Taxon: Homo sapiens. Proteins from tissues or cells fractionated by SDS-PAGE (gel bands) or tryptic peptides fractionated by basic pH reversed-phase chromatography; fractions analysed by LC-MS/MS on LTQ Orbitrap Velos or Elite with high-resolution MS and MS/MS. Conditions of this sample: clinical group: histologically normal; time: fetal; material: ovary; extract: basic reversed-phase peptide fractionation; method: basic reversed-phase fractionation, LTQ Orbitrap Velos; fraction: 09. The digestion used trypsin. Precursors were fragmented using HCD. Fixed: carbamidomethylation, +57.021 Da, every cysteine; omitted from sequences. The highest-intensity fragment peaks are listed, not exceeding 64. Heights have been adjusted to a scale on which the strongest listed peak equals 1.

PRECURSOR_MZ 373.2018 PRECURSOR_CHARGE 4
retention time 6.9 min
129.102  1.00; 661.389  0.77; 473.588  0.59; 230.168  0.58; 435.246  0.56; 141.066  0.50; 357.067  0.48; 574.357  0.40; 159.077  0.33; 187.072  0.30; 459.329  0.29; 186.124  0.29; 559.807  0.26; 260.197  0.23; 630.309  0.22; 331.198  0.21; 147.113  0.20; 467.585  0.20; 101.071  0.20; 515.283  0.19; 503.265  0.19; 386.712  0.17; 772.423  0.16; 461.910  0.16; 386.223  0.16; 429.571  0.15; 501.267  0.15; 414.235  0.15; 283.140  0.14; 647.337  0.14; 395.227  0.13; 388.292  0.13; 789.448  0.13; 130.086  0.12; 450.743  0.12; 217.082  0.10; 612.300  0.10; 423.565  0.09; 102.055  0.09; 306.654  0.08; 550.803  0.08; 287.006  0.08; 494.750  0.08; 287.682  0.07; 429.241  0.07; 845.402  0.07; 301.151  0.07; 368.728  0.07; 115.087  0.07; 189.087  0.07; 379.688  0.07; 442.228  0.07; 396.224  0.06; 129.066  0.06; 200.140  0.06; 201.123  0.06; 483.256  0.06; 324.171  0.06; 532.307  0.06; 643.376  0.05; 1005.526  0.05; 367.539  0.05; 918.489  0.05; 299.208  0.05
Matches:
  ADGKISEQSDAKLK, almost certain, 99%
Explained intensity: 71%; Source protein: ATP synthase F(1) complex subunit alpha, mitochondrial (ATP5F1A, P25705); Location: 528-541; Protein's organism: Homo sapiens; Order not shown by the fragments: G3-K4
Peak labels: 101.071 -> immonium Q, 102.055 -> immonium E, 129.102 -> y1-H2O, 130.086 -> y1-NH3, 147.113 -> y1, 159.077 -> a2, 186.124 -> int. GK, 187.072 -> b2, 189.087 -> int. SE-CO, 200.140 -> int. AK, 201.123 -> int. IS, 217.082 -> int. SE, 230.168 -> y4++, 260.197 -> y2, 287.682 -> y5++, 299.208 -> int. GKI, 301.151 -> int. DGK, 331.198 -> y6++, 386.223 -> y7-H2O++, 386.712 -> y7-NH3++, 388.292 -> y3, 395.227 -> y7++, 414.235 -> int. DGKI, 435.246 -> y12+++, 450.743 -> y8-H2O++, 459.329 -> y4, 473.588 -> y13+++, 494.750 -> y9-NH3++, 503.265 -> y9++, 550.803 -> y10-H2O++, 559.807 -> y10++, 574.357 -> y5, 643.376 -> y6-H2O, 661.389 -> y6, 772.423 -> y7-NH3, 789.448 -> y7, 918.489 -> y8, 1005.526 -> y9